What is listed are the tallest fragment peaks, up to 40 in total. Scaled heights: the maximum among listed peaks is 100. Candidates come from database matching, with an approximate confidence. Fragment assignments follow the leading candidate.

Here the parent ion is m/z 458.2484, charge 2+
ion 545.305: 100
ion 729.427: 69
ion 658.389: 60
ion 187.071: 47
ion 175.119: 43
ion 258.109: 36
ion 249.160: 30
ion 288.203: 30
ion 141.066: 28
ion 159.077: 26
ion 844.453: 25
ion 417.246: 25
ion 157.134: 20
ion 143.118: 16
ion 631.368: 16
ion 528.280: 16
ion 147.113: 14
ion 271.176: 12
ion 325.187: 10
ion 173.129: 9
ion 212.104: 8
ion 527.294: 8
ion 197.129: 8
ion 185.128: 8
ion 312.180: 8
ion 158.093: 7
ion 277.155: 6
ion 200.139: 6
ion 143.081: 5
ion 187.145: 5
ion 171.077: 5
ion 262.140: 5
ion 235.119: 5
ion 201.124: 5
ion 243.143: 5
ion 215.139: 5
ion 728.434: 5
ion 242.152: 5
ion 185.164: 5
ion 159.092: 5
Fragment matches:
* 175.119 = y1
* 288.203 = y2
* 417.246 = y3
* 545.305 = y4
* 658.389 = y5
* 729.427 = y6
* 844.453 = y7
* 187.071 = b2
* 258.109 = b3
* 158.093 = y1-NH3
* 271.176 = y2-NH3
* 527.294 = y4-H2O
* 528.280 = y4-NH3
* 159.077 = a2
* 157.134 = internal AL-CO
* 185.128 = internal AL
* 242.152 = internal LQ
Possible peptides:
  ADALQELR	0.99
Modified residues: none | Elemental formula: C38H66N12O14 | Calculated mass: 914.4821 Da | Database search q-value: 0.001 | Protein: Prelamin-A/C (LMNA, P02545) | Measured neutral mass: 914.482 Da | Order not fixed by the main ion series: none

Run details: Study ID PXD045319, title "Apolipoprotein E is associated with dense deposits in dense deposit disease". Organism of origin: Homo sapiens. The study compares the glomerular proteome of two forms of C3 glomerulopathy, dense deposit disease and C3 glomerulonephritis, to explain why deposits appear dense only in dense deposit disease. Glomeruli were laser-microdissected from kidney biopsies of patient cases and controls and analysed by label-free LC-MS/MS. Sample conditions: material: laser-microdissected glomeruli (FFPE kidney biopsy); clinical group: dense deposit disease. Peptides were generated by digestion with trypsin.